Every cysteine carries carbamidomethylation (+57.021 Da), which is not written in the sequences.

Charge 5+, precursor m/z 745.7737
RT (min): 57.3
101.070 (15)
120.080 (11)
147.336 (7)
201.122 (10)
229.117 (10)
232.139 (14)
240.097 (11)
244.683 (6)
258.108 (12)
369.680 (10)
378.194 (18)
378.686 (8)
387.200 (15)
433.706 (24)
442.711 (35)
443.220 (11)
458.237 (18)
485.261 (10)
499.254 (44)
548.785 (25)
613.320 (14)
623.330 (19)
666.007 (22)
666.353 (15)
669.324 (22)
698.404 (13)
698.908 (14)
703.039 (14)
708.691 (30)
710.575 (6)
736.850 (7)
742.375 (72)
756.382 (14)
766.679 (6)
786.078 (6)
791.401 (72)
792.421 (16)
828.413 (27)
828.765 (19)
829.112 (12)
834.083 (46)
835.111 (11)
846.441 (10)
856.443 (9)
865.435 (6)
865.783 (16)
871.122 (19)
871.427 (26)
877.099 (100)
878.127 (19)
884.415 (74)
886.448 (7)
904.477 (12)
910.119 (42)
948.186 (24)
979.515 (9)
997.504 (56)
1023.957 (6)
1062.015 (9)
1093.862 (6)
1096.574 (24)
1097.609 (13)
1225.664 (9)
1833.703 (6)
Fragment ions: y23³⁺ 877.099, b9 884.415, y21³⁺ 791.401, y20³⁺ 742.375, b10 997.504, y22³⁺ 834.083, b10²⁺ 499.254, y24³⁺ 910.119, b9²⁺ 442.711, y19³⁺ 708.691, b11²⁺ 548.785, b11 1096.574, b9-H2O²⁺ 433.706, y18³⁺ 666.007, b7 669.324, y17³⁺ 623.330, b4 458.237, imm(Q) 101.070, int. RTE 387.200, y13²⁺ isotope 698.908, b12²⁺ 613.320, y2 232.139, y13²⁺ 698.404, int. EQ 258.108, imm(F) 120.080, int. EQ-H2O 240.097, int. VE 229.117, int. VE-CO 201.122, b8-H2O²⁺ 369.680, b8²⁺ 378.686, b16²⁺ 865.435
Candidates, best first:
1) ARTEPGGSQLVEQFTQQDLEDGRLGLEVGRPEGR | 0.90
Modified residues: none; Monoisotopic mass: 3723.8565 Da; Precursor error: -6.5 ppm; Intensity explained: 69%; Source protein: Chondroitin sulfate proteoglycan 4 (CSPG4, Q6UVK1); Order taken from the database: A1-E4, P5-G7, D18-D21, G22-E32, G33-R34

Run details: Sample species: Homo sapiens. Digestion of the proteins employed trypsin. Precursors were fragmented using HCD.